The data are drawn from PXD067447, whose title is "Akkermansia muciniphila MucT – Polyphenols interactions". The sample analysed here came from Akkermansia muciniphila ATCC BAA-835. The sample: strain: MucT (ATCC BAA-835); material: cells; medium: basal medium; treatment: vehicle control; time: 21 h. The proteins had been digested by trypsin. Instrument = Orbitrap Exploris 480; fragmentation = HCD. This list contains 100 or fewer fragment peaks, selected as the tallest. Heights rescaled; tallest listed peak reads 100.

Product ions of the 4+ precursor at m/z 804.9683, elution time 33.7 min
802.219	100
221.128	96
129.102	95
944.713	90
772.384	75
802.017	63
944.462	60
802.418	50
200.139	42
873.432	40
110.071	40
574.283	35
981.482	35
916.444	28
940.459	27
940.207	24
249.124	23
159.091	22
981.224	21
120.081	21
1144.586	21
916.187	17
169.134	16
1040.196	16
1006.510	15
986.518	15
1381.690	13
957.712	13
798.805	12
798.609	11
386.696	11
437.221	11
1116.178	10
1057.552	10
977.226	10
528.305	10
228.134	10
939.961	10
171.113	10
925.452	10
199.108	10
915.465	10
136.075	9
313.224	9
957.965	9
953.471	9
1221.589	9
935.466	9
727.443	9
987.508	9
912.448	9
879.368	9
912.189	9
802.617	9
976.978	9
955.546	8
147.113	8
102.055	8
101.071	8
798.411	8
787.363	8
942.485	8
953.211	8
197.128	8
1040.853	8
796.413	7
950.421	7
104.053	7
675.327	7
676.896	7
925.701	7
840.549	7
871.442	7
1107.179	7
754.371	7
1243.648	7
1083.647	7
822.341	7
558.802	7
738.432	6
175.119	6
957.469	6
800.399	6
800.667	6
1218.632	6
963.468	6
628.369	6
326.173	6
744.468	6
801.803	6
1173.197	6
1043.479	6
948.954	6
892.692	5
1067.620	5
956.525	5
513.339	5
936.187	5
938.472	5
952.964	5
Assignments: 102.055 = immonium E, 129.102 = y1-H2O, 147.113 = y1, 200.139 = b2, 313.224 = b3, 386.696 = y8++, 437.221 = y9++, 513.339 = b5, 574.283 = y6, 628.369 = b6, 675.327 = y7, 676.896 = b13++, 727.443 = b7, 754.371 = y8-H2O, 772.384 = y8, 873.432 = y9, 955.546 = b9, 986.518 = y10, 1057.552 = y11, 1067.620 = y22++, 1083.647 = b10, 1107.179 = b22-H2O++, 1116.178 = b22++, 1144.586 = y12, 1243.648 = y13
Proposed peptides: {"AKISLDVLDKPATPGKLILVSAITPTPSGEGK": "firm, 99%"}
Mods: none; Molecular formula: C145H250N36O45; Calculated monoisotopic mass: 3215.8381 Da; Mass error: +1.9 ppm; Matched intensity: 28%; Bonds covered: 17 of 31; Protein match: Formate--tetrahydrofolate ligase (fhs, B2UN63); Position in protein: 45-76; Observed mass: 3215.844 Da